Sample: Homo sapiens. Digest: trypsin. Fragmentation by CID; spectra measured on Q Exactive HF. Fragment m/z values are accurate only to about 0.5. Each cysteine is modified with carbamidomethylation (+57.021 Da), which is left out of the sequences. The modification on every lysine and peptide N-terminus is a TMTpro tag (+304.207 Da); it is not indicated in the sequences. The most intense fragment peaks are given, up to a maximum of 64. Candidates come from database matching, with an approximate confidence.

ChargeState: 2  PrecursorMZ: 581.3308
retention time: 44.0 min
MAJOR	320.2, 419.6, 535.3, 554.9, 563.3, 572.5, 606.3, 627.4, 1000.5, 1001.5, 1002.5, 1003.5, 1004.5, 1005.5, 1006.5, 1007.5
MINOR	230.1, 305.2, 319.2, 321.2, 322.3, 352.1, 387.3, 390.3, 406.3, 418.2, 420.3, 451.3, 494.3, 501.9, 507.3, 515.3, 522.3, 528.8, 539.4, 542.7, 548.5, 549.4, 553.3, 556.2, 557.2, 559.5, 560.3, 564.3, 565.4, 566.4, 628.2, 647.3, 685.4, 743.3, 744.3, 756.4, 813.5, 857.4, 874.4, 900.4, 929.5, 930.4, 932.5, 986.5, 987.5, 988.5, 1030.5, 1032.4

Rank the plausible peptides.
#1 TEAPGNLR, 99%

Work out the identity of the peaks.
230.1 (y4++), 556.2 (y5), 627.4 (y6), 756.4 (y7), 406.3 (b1), 535.3 (b2), 606.3 (b3), 874.4 (b6), 987.5 (b7), 539.4 (y5-NH3), 685.4 (b4-H2O), 857.4 (b6-NH3), 507.3 (a2), 572.5 (p-H2O++), 557.2 (y5 M+1), 628.2 (y6 M+1), 988.5 (b7 M+1)

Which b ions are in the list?
b1, b2, b3, b6 and b7.

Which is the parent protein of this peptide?
GATOR2 complex protein WDR59 (WDR59, Q6PJI9), residues 591 to 598.

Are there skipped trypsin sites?
None were missed.